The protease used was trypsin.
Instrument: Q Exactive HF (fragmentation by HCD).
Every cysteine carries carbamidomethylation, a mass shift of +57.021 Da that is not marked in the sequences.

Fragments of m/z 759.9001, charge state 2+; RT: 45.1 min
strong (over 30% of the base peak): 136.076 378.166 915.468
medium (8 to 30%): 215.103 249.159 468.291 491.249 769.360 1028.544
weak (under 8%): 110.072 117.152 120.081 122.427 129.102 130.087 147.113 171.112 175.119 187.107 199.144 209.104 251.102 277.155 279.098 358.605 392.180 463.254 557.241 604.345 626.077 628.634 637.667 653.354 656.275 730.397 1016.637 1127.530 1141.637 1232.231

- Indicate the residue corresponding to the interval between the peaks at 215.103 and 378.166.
  The interval measures 163.063 and matches tyrosine (Y), residue mass 163.063.

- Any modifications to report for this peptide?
  No modification to report.

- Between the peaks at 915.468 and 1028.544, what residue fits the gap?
  Subtraction gives 113.076, which matches the residue mass of leucine or isoleucine (L/I) (113.084).

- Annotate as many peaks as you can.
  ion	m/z
y1 +K	147.113
y4 +HAI	468.291
y8	915.468
y9 +I	1028.544
y10 +L	1141.637
b2 +VD	215.103
b3 +Y	378.166
b4 +L	491.249
y1-H2O	129.102
y1-NH3	130.087
a2	187.107
a4	463.254
int. IG	171.112
int. HA	209.104
int. YL-CO	249.159
int. DY-CO	251.102
int. YL	277.155
int. DY	279.098
int. DYL	392.180
imm H	110.072
imm F	120.081
imm Y	136.076

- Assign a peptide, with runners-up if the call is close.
  VDYLIGQFDHAIK (99%)

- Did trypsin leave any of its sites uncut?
  Missed sites: 0.

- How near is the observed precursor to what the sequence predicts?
  We calculate m/z 759.9012, so the error is -1.4 ppm.

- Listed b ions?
  b2, b3 and b4.